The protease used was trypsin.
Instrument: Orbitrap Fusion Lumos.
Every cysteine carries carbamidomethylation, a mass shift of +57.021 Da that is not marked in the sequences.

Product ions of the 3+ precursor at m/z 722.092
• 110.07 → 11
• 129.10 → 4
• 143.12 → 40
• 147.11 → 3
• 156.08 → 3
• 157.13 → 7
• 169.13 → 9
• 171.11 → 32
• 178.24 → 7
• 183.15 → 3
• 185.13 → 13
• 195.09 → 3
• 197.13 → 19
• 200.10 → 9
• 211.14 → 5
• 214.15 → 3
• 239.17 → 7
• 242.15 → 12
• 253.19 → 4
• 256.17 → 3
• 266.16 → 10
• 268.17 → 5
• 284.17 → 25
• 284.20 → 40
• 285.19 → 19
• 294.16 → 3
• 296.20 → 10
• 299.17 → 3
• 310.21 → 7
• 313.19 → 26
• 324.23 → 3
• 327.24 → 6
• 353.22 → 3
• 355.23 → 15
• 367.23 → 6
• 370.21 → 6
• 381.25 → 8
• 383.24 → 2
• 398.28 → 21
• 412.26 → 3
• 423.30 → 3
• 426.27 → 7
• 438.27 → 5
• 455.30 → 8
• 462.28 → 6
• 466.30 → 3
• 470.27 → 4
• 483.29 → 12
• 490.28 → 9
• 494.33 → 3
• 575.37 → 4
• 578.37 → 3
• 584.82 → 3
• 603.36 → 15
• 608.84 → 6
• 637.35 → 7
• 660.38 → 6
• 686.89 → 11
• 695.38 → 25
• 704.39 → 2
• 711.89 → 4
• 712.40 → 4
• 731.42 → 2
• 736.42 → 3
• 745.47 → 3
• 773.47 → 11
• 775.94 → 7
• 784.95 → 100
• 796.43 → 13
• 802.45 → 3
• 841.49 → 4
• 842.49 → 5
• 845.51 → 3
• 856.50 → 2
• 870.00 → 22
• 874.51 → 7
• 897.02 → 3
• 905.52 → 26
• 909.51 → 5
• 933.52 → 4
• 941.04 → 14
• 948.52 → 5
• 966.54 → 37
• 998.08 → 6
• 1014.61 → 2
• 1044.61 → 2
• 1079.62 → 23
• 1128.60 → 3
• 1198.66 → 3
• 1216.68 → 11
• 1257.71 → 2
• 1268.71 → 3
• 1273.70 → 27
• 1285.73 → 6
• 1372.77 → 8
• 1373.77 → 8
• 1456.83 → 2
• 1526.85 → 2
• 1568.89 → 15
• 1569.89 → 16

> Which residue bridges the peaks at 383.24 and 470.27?
Taking the difference yields 87.03, in agreement with serine (S), residue mass 87.03.

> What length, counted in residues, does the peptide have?
Residues: 22.

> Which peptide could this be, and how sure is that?
* GILAAGIPVVGHLGLTPQSVHK, near certain, 99%

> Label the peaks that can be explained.
784.95 -> y15 2+, 143.12 -> a2, 284.20 -> b3, 966.54 -> y9, 171.11 -> b2, 1273.70 -> y12, 313.19 -> internal LAAG, 905.52 -> y18 2+, 284.17 -> y2, 695.38 -> y6, 1079.62 -> y10, 870.00 -> y17 2+, 398.28 -> a5, 197.13 -> internal PV, 1569.89 -> y15 isotope, 603.36 -> internal PVVGHL, 1568.89 -> y15, 355.23 -> b4, 185.13 -> internal LA, 796.43 -> y7, 242.15 -> internal AGI, 483.29 -> b6, 110.07 -> Imm-H, 686.89 -> y13 2+, 1216.68 -> y11, 266.16 -> y2-H2O, 296.20 -> internal PVV, 200.10 -> internal AAG, 169.13 -> internal PV-CO, 490.28 -> internal PVVGH, 455.30 -> a6, 1372.77 -> y13, 1373.77 -> y13 isotope, 310.21 -> internal IPV, 426.27 -> b5, 775.94 -> y15-H2O 2+, 637.35 -> y12 2+, 157.13 -> internal LA-CO, 608.84 -> y11 2+, 327.24 -> a4, 367.23 -> internal GIPV, 268.17 -> internal GIP, 909.51 -> y8, 211.14 -> internal IP, 948.52 -> y9-H2O, 129.10 -> y1-H2O, 470.27 -> y4, 841.49 -> y16 2+, 256.17 -> internal LAA, 353.22 -> internal PVVG, 147.11 -> y1, 183.15 -> internal IP-CO, 578.37 -> b7-H2O, 294.16 -> internal VGH, 1198.66 -> y11-H2O, 736.42 -> y14 2+, 195.09 -> internal GH, 383.24 -> y3